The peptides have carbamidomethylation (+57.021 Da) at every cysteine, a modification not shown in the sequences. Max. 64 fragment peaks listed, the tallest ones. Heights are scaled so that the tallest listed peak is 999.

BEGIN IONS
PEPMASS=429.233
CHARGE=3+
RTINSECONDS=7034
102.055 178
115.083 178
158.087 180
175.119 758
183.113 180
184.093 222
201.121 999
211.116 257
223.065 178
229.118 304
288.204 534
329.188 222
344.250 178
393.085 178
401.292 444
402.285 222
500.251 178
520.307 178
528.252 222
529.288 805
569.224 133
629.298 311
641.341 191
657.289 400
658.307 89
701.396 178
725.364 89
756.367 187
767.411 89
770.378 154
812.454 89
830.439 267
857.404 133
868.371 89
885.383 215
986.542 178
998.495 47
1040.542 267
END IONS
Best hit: DLAREGNEIIR, probability 99%
Mods: none; Monoisotopic mass: 1284.6786 Da; Share of listed intensity explained: 54%; Precursor neutral mass: 1284.677 Da; Order not shown by the fragments: D1-L2, G6-N7
Fragment matches: 175.119 y(1), 288.204 y(2), 401.292 y(3), 701.396 y(6), 830.439 y(7), 986.542 y(8), 529.288 y(9)++, 229.118 b(2), 756.367 b(7), 998.495 b(9), 1040.542 y(9)-NH3, 868.371 b(8)-NH3, 201.121 a(2), 102.055 immonium E

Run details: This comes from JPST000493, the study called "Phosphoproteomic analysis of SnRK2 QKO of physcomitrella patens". Sample conditions: organism: Physcomitrella patens. The proteins underwent trypsin digestion. Spectrometer: TripleTOF 5600.